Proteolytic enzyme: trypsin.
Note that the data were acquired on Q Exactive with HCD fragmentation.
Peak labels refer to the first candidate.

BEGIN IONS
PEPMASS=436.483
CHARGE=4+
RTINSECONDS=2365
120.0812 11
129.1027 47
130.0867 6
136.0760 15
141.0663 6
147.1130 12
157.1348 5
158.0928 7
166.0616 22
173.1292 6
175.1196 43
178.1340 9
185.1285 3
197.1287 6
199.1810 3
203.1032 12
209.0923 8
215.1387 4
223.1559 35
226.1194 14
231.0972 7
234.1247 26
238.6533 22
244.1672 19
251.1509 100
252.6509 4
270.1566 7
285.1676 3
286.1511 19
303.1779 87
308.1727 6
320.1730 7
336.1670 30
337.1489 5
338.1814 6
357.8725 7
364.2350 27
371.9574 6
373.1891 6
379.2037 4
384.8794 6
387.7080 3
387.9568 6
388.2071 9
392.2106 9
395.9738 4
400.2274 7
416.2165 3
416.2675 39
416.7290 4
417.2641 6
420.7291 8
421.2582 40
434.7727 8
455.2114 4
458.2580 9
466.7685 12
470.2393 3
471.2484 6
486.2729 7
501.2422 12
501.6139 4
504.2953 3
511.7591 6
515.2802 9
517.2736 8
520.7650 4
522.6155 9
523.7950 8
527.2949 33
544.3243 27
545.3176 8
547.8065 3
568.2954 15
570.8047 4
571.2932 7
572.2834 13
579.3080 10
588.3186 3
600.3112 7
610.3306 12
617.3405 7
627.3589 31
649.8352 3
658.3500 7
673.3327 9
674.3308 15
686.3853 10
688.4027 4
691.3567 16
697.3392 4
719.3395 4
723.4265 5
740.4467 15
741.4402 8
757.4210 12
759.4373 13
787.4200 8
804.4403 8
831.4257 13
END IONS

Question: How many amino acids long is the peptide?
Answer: It contains 14 residues.

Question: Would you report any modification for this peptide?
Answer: Yes, it has oxidation on M5 and oxidation on M10.

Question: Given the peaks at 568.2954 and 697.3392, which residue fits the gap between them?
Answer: The match is glutamate (E): gap 129.0438, residue mass 129.0426.

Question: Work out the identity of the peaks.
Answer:
y1 +R: 175.12
y2 +Q: 303.18
y3 +L: 416.27
y4 +Q: 544.32
y5 +M[Oxidation]: 691.36
y6 +I: 804.44
y7++ +K: 466.77
y8++ +N: 523.80
y9++ +E: 588.32
b2 +LH: 251.15
b3 +I: 364.24
b4 +G: 421.26
b5 +M[Oxidation]: 568.30
b6 +E: 697.34
b8++ +NK: 470.24
b10++ +IM[Oxidation]: 600.31
y1-NH3: 158.09
y2-H2O: 285.17
y2-NH3: 286.15
y4-NH3: 527.29
y5-CH4SO: 627.36
y5-NH3: 674.33
y6-CH4SO: 740.45
y6-NH3: 787.42
y7-CH4SO++: 434.77
y7-NH3++: 458.26
y8-NH3++: 515.28
y9-H2O++: 579.31
b5-CH4SO: 504.30
a2: 223.16
HIG internal: 308.17
HIGM[Oxidation] internal: 455.21

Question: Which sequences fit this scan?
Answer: LHIGM[Oxidation]ENKIM[Oxidation]QLQR (prob. 99%)